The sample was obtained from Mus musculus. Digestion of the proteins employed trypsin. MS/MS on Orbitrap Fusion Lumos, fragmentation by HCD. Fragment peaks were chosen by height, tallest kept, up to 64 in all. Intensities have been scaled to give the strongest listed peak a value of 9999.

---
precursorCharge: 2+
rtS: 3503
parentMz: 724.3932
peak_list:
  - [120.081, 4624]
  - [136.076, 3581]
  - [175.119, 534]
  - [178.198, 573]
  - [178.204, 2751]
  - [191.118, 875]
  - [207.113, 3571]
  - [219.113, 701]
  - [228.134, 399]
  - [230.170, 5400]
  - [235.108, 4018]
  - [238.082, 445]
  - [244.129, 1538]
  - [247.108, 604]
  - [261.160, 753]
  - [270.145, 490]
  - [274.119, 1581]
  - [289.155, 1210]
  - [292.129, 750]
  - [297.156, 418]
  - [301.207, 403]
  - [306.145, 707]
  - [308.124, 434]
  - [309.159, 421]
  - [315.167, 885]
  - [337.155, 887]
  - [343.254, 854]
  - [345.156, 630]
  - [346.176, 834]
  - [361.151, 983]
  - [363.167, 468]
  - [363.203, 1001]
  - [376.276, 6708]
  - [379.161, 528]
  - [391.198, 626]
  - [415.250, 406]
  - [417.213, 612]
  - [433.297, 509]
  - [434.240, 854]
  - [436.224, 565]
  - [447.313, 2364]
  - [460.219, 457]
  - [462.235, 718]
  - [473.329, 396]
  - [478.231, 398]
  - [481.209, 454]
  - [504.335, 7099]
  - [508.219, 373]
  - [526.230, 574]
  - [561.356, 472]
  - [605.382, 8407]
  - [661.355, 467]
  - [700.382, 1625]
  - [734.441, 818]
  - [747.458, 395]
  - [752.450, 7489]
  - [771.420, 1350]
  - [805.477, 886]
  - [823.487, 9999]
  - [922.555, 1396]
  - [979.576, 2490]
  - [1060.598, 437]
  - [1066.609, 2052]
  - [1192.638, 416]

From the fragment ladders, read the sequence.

The precursor at m/z 724.3932, charge 2+, has a neutral mass of 1446.772 Da.

y series, C-terminal residue first, counted from water plus a proton (19.018):
y1 376.276: +357.258 = K(+229.16)
y2 447.313: +71.037 = A
y3 504.335: +57.022 = G
y4 605.382: +101.047 = T
y5 752.450: +147.068 = F
y6 823.487: +71.037 = A
y7 922.555: +99.068 = V
y8 979.576: +57.021 = G
y9 1066.609: +87.033 = S
Difference between MH+ and the last y ion: 381.17 = a gap, not read here

Stepping through the b ions from the N-terminus, beginning from a proton (1.007):
b2 235.108: +234.101 = a mass that would fit A + Y, or F + S, or H + P
b? 526.230: +291.122 = a mass that would fit Q + Y

Across the two ladders, b 235.108 to the complement of y 1066.609: 147.07 = F

These steps get as far as [234.101]FSGVAFTGAK[TMT6plex], leaving the gaps open.

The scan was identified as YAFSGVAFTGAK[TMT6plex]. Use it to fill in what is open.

The gap of 234.101 is YA, calculated 234.100.
Calculated mass 1446.771 Da; observed 1446.772 Da.

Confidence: 99%
Marked peaks: 376.276 -> y1, 447.313 -> y2, 504.335 -> y3, 605.382 -> y4, 752.450 -> y5, 823.487 -> y6, 922.555 -> y7, 979.576 -> y8, 1066.609 -> y9, 235.108 -> b2, 526.230 -> b5, 734.441 -> y5-H2O, 805.477 -> y6-H2O, 508.219 -> b5-H2O, 207.113 -> a2, 191.118 -> int(AF-CO), 219.113 -> int(AF), 228.134 -> int(GVA), 244.129 -> int(SGV), 274.119 -> int(FSG-H2O), 292.129 -> int(FSG), 306.145 -> int(AFS), 315.167 -> int(SGVA), 363.167 -> int(AFSG), 391.198 -> int(FSGV), 120.081 -> Imm-F, 136.076 -> Imm-Y, 230.170 -> tag ion